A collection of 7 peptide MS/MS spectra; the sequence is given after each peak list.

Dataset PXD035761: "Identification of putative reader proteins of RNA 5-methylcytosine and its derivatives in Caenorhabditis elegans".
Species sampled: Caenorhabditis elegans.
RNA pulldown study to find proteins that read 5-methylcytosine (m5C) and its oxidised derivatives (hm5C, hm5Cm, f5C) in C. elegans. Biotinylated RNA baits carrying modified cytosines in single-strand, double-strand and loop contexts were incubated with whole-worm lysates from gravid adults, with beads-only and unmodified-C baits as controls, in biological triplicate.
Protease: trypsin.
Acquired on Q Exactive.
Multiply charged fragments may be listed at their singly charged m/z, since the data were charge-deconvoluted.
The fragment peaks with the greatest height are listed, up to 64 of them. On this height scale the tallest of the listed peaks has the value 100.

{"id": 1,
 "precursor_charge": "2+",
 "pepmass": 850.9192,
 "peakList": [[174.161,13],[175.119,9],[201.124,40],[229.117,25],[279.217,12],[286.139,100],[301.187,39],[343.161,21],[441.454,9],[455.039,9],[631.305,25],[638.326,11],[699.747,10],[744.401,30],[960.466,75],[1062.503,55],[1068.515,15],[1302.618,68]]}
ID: DLGINDISELSENPGK
Confidence in the match: 0.90
Monoisotopic mass: 1699.8265 Da; Mass error: -1.5 ppm; Protein match: Protein lilliputian (spat-2, A0A1I6CM95)
Assignments:
201.12: a2
229.12: b2
286.14: b3
301.19: y3
343.16: internal-IND
631.31: y6
744.40: y7
960.47: y9
1302.62: y12

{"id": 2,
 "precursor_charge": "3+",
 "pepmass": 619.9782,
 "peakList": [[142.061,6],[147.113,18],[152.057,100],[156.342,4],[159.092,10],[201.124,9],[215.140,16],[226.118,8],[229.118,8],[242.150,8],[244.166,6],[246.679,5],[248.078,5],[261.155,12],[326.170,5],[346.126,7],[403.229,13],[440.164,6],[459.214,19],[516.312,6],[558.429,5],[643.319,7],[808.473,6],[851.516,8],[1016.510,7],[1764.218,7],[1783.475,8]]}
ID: LTEDLQAAEEQNLAANK
Confidence in the match: 0.90
Monoisotopic mass: 1856.9116 Da; Mass error: +0.6 ppm; Protein match: Myosin-2 (myo-2, P12845)
Assignments:
147.11: y1
215.14: b2
261.16: y2
326.17: b3-18
346.13: internal-TED
403.23: y4
459.21: b4
516.31: y5
1016.51: y9

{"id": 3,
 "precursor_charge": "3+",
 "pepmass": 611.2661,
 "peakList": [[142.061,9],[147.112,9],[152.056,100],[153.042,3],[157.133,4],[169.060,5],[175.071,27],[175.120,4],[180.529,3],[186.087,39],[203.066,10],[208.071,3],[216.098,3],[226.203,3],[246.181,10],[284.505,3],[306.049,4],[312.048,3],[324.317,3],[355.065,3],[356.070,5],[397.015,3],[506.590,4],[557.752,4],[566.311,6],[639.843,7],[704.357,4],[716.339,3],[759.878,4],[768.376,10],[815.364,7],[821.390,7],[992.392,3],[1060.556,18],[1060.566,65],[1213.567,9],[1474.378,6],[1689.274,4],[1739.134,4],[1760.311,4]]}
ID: DSSDDVVHIESGDDDVK
Confidence in the match: 0.90
Monoisotopic mass: 1830.7755 Da; Mass error: +0.5 ppm; Protein match: Multidrug resistance-associated protein 5 (mrp-5, G5EE72)
Assignments:
147.11: y1
175.07: a2
203.07: b2
246.18: y2
557.75: y10(2+)
815.36: y15(2+)
1213.57: y11

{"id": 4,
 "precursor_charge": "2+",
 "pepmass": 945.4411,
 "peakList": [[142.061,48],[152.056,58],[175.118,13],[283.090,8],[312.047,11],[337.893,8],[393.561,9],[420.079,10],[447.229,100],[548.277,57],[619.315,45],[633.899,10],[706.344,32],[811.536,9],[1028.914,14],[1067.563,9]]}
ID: YSPVTADMYNEPSFLR
Confidence in the match: 0.85
Alternatives: none of these, probability 0.15
Monoisotopic mass: 1888.8665 Da; Mass error: +0.6 ppm; Protein match: Lateral Signaling Target (lst-6, Q18780)
Assignments:
175.12: y1
447.23: b4
548.28: b5
619.32: b6

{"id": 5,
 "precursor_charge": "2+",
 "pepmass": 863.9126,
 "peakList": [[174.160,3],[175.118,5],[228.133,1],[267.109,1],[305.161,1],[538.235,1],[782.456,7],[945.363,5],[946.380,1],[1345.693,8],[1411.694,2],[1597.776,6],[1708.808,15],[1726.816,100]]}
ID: EHDRYEDLYALFR
Confidence in the match: 0.99
Monoisotopic mass: 1725.8111 Da; Mass error: -0.3 ppm; Protein match: C3H1-type domain-containing protein (CELE_Y53G8AR.9, Q9N3F7)
Assignments:
175.12: y1
267.11: b2
305.16: y2-17
538.24: b4
782.46: y6
945.36: b7
1345.69: y10
1597.78: y12
1726.82: parent

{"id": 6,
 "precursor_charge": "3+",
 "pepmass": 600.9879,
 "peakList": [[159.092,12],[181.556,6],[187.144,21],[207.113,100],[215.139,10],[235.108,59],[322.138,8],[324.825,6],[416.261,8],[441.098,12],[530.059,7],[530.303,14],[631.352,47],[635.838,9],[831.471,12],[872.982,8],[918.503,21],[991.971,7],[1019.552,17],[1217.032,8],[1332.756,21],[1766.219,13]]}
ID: SFIAYSITSSLTNIQR
Confidence in the match: 0.90
Monoisotopic mass: 1799.9418 Da; Mass error: +0.1 ppm; Protein match: Sorting nexin lst-4 (lst-4, Q8I4E2)
Assignments:
187.14: internal-IT-28
207.11: a2
215.14: internal-IT
235.11: b2
322.14: internal-AYS
416.26: y3
530.30: y4
631.35: y5
831.47: y7
918.50: y8
1019.55: y9

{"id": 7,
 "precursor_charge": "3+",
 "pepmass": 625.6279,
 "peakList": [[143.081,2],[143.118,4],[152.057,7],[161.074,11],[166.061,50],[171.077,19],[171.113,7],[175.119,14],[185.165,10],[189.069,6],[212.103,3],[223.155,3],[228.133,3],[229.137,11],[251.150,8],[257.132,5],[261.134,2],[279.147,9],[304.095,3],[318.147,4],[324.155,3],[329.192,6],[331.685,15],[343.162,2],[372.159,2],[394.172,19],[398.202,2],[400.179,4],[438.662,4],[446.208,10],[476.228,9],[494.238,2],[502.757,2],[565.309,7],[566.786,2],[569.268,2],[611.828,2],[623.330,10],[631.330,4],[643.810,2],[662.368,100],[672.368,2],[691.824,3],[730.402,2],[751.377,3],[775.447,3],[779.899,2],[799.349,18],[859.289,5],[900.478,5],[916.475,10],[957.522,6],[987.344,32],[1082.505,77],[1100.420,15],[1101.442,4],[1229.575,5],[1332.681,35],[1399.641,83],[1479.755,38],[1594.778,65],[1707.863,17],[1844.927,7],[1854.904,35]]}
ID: SGMSHDEDQLIPNLYR
Confidence in the match: 0.90
Monoisotopic mass: 1873.8629 Da; Mass error: -0.5 ppm; Protein match: Pre-mRNA-splicing factor 8 homolog (prp-8, P34369)
Assignments:
175.12: y1
331.69: y5(2+)
565.31: y4
662.37: y5
775.45: y6
859.29: b8
987.34: b9